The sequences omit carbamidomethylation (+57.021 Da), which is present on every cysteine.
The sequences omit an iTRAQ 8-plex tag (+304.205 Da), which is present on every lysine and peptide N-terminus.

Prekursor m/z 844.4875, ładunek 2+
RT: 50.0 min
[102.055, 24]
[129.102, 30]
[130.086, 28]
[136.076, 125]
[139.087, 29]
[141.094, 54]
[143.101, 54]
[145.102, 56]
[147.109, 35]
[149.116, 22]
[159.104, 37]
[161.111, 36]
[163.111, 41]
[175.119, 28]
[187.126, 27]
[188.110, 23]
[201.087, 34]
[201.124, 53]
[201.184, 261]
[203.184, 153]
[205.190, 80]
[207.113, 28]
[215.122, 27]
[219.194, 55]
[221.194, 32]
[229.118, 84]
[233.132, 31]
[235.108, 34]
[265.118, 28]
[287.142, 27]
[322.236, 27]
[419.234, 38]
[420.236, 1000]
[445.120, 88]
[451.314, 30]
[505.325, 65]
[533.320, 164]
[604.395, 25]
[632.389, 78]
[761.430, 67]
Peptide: DIVEYAELK [0.99]
Mods: only the fixed ones
Elemental formula: C63[13C]14H126N16[15N]2O23
Calculated monoisotopic mass: 1686.9654 Da
Cleavages seen: 5 of 8
Residues the ladder does not order: Y5-L8
Matched peaks:
[102.055, 24] "immonium E"
[129.102, 30] "unassigned"
[130.086, 28] "unassigned"
[136.076, 125] "immonium Y"
[139.087, 29] "unassigned"
[141.094, 54] "unassigned"
[143.101, 54] "unassigned"
[145.102, 56] "unassigned"
[147.109, 35] "unassigned"
[149.116, 22] "unassigned"
[159.104, 37] "unassigned"
[161.111, 36] "unassigned"
[163.111, 41] "unassigned"
[175.119, 28] "unassigned"
[187.126, 27] "unassigned"
[188.110, 23] "unassigned"
[201.087, 34] "internal-AE"
[201.124, 53] "internal-VE-CO"
[201.184, 261] "unassigned"
[203.184, 153] "unassigned"
[205.190, 80] "unassigned"
[207.113, 28] "internal-YA-CO"
[215.122, 27] "unassigned"
[219.194, 55] "unassigned"
[221.194, 32] "unassigned"
[229.118, 84] "internal-VE"
[233.132, 31] "unassigned"
[235.108, 34] "internal-YA"
[265.118, 28] "unassigned"
[287.142, 27] "unassigned"
[322.236, 27] "unassigned"
[419.234, 38] "unassigned"
[420.236, 1000] "b1+"
[445.120, 88] "unassigned"
[451.314, 30] "y1+"
[505.325, 65] "a2+"
[533.320, 164] "b2+"
[604.395, 25] "a3+"
[632.389, 78] "b3+"
[761.430, 67] "b4+"

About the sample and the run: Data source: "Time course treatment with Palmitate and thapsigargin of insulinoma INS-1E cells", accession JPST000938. organism=Rattus rattus. Experimental condition: material: INS-1E insulinoma cells; strain: INS-1E. The protease here was trypsin. Data were collected with HCD fragmentation on LTQ Orbitrap Velos.